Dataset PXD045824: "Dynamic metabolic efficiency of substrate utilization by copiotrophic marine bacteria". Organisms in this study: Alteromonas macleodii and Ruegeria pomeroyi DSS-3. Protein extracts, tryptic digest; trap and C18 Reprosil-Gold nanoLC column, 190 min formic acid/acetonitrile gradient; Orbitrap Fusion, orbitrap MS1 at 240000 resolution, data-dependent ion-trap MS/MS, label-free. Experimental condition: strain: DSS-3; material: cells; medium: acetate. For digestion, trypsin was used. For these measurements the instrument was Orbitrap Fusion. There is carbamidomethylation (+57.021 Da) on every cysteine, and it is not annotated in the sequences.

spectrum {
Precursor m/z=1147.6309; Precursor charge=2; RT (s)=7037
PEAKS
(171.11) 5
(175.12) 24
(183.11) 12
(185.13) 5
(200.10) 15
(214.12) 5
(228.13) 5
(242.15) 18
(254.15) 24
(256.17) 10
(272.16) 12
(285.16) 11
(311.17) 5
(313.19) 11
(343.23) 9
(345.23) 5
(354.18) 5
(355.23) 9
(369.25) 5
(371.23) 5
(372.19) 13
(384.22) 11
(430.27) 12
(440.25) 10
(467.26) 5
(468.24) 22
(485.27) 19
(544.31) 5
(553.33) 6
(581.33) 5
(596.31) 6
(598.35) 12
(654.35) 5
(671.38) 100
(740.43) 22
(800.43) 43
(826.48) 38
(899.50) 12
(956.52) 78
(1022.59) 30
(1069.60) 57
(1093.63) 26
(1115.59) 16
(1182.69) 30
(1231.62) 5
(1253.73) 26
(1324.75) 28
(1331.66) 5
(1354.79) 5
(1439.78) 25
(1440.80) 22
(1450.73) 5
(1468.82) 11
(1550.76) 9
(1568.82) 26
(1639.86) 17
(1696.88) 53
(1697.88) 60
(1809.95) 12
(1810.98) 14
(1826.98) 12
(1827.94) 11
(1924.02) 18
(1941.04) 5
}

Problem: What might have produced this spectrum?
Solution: ISAVNLGAEDAALLGVEPGTAGLR (prob. 0.90)

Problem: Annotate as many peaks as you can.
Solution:
| m/z | ion |
|---|---|
| 671.38 | y7 |
| 956.52 | y10 |
| 1697.88 | y18 M+1 |
| 1069.60 | y11 |
| 1696.88 | y18 |
| 800.43 | y8 |
| 1182.69 | y12 |
| 1324.75 | y14 |
| 1253.73 | y13 |
| 1568.82 | y16 |
| 1439.78 | y15 |
| 254.15 | b3-H2O |
| 175.12 | y1 |
| 468.24 | b5-NH3 |
| 485.27 | b5 |
| 242.15 | int. LGA |
| 1924.02 | y20 |
| 1639.86 | y17 |
| 372.19 | int. SAVN |
| 1809.95 | y19 |
| 899.50 | y9 |
| 598.35 | b6 |
| 272.16 | b3 |
| 183.11 | b2-H2O |
| 285.16 | int. AVN |
| 384.22 | int. VNLG |
| 256.17 | int. AAL |
| 343.23 | a4 |
| 355.23 | int. ALLG |
| 369.25 | int. AALL |
| 345.23 | y3 |
| 171.11 | int. AV |
| 467.26 | b5-H2O |
| 581.33 | b6-NH3 |
| 185.13 | int. AL |
| 214.12 | int. VN |
| 371.23 | b4 |
| 654.35 | y7-NH3 |
| 228.13 | int. NL |

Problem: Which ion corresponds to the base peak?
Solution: mz=671.38; ion=y7; description=the last 7 residues (PGTAGLR), charge 1+

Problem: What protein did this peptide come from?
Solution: Transcriptional regulator, GntR family (SPO1842, Q5LSC6, Ruegeria pomeroyi), residues 199 to 222.

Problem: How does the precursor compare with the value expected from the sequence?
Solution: m/z calculated: 1147.6212. Resulting error: +8.5 ppm.